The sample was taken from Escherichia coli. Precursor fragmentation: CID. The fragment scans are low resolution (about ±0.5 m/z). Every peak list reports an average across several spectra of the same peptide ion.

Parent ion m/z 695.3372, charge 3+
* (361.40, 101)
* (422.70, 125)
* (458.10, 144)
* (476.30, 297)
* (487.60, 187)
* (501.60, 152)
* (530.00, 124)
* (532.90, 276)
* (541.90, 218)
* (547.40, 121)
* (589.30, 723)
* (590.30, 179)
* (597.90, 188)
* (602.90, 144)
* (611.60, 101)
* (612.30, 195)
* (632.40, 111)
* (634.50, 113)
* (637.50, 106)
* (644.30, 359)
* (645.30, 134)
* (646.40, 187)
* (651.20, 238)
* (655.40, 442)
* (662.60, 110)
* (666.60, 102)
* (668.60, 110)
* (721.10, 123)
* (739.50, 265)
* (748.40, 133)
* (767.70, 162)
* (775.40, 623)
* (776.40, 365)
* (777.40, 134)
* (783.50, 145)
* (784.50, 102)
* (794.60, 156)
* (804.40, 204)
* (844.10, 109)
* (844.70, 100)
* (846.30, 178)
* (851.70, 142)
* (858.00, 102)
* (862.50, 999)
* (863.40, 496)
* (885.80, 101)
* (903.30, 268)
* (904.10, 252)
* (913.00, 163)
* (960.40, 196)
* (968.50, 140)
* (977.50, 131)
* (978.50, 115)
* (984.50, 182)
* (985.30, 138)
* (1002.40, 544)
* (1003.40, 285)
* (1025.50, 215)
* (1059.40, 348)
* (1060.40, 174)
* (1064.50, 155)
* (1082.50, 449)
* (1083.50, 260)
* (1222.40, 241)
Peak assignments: y7 or b15 2+ at 862.50; y5 at 589.30; y6 at 775.40; b9 at 1002.40; y9 at 1082.50; b12 2+ at 655.40; y6 13C at 776.40; b5 at 644.30; b10 at 1059.40; y4 at 476.30; b9 13C at 1003.40; b8 at 903.30; y9 13C at 1083.50; b11 at 1222.40; y9 2+ at 541.90; y8 at 1025.50; b17-H2O 2+ at 960.40; b12-H2O 2+ at 646.40; y5 13C at 590.30; b7 at 846.30; b10 13C at 1060.40; b16 2+ at 913.00; y14 2+ at 794.60; b9 2+ at 501.60; b11-H2O 2+ at 602.90; b5 13C at 645.30; b13 2+ at 748.40; y13 2+ at 721.10
Sequences that fit:
1. Q(-17.03)KEQFSDGVGYSWIDTLK - 0.99
PTMs: cyclisation to pyroglutamate on Q1; Monoisotopic mass: 2082.9898 Da; Intensity explained: 60%; Organism: Escherichia coli; Stretches of unproven order: Q1-Q4, S6-D7, D15-T16, L17-K18